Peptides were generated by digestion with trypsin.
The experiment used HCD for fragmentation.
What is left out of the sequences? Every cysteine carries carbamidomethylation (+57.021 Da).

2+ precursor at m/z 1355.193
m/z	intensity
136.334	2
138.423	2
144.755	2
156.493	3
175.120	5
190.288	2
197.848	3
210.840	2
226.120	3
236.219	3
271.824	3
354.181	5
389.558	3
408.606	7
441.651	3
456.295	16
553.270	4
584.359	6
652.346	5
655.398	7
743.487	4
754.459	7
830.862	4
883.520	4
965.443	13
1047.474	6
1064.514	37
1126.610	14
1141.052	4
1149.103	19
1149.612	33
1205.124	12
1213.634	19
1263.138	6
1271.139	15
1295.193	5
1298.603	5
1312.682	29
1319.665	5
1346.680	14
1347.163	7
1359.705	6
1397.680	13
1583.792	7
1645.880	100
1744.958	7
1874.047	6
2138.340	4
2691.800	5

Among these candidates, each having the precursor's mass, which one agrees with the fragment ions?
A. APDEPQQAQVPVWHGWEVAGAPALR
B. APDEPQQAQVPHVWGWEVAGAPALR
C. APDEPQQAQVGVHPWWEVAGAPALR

Answer: B, APDEPQQAQVPHVWGWEVAGAPALR. How many b and y ions does each candidate match? 15 for A, 18 for B and 13 for C.

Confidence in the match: confident, 99%
Assignments: y1 (175.120); int. PQ (226.120); int. PQQ (354.181); y4 (456.295); y6 (584.359); int. PQQAQV (652.346); y7 (655.398); y8 (754.459); y9 (883.520); b9 (965.443); b10-NH3 (1047.474); b10 (1064.514); y11 (1126.610); y21²⁺ (1149.103); y21²⁺+i (1149.612); y22-NH3²⁺ (1205.124); y22²⁺ (1213.634); y23²⁺ (1271.139); b12 (1298.603); y12 (1312.682); y24²⁺ (1319.665); precursor-NH3²⁺ (1346.680); b13 (1397.680); b14 (1583.792); y15 (1645.880); y16 (1744.958)